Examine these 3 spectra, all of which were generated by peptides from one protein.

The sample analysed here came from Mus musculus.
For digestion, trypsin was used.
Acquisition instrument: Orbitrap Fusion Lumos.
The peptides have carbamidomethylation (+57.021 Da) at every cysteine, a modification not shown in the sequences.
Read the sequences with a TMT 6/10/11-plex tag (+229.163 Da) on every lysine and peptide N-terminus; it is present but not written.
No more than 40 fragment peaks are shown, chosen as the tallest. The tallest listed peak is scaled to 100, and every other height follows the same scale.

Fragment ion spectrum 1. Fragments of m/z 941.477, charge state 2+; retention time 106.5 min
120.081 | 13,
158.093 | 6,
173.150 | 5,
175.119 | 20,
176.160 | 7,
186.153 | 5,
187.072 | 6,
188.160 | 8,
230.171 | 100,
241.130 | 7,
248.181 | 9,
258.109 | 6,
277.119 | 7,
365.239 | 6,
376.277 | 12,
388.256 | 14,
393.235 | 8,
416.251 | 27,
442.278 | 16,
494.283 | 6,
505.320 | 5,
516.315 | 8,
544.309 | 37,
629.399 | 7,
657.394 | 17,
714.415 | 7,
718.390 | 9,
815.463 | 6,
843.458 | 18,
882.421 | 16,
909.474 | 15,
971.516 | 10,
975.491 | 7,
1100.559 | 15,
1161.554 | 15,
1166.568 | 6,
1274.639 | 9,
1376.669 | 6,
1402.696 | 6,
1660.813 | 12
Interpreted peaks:
y1	175.12
b1	416.25
b2	544.31
b3	657.39
b4	714.42
b5	843.46
b6	971.52
b7	1100.56
b9	1376.67
y1-NH3	158.09
y4-CH4SO	442.28
y6-CH4SO	718.39
y8-CH4SO	975.49
y10-CH4SO	1161.55
y11-CH4SO	1274.64
y12-CH4SO	1402.70
a1	388.26
a2	516.32
a3	629.40
a5	815.46
p-CH4SO(2+)	909.47
Imm-F	120.08
tag ion	230.17
Best match: WQIGEQEFEALM(ox)R
ID confidence: confident

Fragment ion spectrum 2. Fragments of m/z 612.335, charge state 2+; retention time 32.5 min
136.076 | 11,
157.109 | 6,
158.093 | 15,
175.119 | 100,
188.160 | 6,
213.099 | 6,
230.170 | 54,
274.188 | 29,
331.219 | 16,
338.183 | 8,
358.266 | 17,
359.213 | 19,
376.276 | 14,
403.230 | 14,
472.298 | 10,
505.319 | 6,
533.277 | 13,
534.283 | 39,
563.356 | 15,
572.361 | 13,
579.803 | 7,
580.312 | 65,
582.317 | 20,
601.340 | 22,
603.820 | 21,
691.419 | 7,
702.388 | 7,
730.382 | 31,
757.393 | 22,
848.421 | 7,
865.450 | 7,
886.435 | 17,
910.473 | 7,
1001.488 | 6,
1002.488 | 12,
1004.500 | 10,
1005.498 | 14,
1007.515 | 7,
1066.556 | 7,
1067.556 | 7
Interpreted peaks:
y1	175.12
y2	331.22
y6	865.45
b1	359.21
b2	472.30
b3	601.34
b4	730.38
y1-H2O	157.11
y1-NH3	158.09
y6-NH3	848.42
a4	702.39
p-NH3(2+)	603.82
Imm-Y	136.08
tag ion	230.17
Best match: ELEEYRR
ID confidence: confident

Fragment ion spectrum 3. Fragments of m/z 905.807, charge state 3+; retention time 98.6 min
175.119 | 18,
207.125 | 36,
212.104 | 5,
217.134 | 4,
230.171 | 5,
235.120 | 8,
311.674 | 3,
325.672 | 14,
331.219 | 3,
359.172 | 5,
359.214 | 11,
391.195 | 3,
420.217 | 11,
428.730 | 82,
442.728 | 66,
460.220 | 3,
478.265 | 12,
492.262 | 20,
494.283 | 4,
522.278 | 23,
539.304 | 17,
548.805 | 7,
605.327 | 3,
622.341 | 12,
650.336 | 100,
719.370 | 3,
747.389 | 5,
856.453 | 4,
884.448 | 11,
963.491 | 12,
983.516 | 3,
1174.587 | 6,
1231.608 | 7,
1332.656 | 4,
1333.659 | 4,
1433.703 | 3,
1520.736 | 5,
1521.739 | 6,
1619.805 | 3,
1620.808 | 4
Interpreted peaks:
y1	175.12
y3	391.20
y5	605.33
y6	719.37
y8	963.49
y10	1174.59
y11	1231.61
y12	1332.66
y13	1433.70
y14	1520.74
y15	1619.81
b1	359.21
b2	522.28
b3	650.34
b4	747.39
b5	884.45
b5(2+)	442.73
b6	983.52
b6(2+)	492.26
b7(2+)	548.81
a1	331.22
a2	494.28
a3	622.34
a5	856.45
internal PH-CO	207.13
internal PN	212.10
internal PH	235.12
internal NPF	359.17
internal PFNT	460.22
tag ion	230.17
y12 iso1	1333.66
y14 iso1	1521.74
y15 iso1	1620.81
Best match: EYQPHVIVSTTGPNPFNTLTDR
ID confidence: confident

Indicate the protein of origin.
Alpha-adducin (Add1, Q9QYC0).

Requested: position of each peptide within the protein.
WQIGEQEFEALMR (370-382), EYQPHVIVSTTGPNPFNTLTDR (549-570), ELEEYRR (571-577).

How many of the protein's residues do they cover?
Sequence coverage is 6% (42 of 735 residues).